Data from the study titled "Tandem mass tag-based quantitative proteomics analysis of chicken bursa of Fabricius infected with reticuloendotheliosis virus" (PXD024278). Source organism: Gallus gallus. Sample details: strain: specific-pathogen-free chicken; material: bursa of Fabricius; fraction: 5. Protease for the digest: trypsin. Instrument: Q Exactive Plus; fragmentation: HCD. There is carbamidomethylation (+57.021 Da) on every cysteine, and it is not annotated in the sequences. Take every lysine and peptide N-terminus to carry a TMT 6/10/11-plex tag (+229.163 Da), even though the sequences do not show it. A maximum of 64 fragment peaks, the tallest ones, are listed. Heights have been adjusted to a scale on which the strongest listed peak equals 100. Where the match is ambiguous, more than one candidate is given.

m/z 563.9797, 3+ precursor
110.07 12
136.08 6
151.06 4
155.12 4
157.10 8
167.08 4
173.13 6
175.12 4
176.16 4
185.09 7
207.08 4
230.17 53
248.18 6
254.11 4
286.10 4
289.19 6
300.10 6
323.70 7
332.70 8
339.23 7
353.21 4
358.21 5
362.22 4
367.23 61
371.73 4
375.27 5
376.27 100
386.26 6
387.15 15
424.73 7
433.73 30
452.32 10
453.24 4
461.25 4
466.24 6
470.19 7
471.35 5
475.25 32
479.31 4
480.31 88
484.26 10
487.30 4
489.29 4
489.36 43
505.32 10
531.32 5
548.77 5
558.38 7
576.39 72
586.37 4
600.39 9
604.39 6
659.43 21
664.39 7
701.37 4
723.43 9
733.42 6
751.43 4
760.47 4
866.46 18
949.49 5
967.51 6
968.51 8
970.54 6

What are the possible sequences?
HLPSSDTM[+15.9949]SLK
Assignment confidence: 99%
Other candidates: none

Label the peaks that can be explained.
imm(H): 110.07
int. PS-CO: 157.10
int. PS-H2O: 167.08
int. PS: 185.09
intact tag: 230.17
b3^2: 289.19
b4-H2O^2: 323.70
b4^2: 332.70
a1: 339.23
y4-H2O^2: 353.21
y4^2: 362.22
b1: 367.23
y1: 376.27
int. PSSD: 387.15
b6-H2O^2: 424.73
b6^2: 433.73
a2: 452.32
y6-H2O^2: 461.25
y2-H2O: 471.35
b7-H2O^2: 475.25
b2: 480.31
b7^2: 484.26
y2: 489.36
b8-H2O^2: 548.77
y3-H2O: 558.38
y3: 576.39
y4-CH4SO: 659.43
b4: 664.39
y4: 723.43
b5-H2O: 733.42
b5: 751.43
y5-CH4SO: 760.47
b6: 866.46
b7-H2O: 949.49
b7: 967.51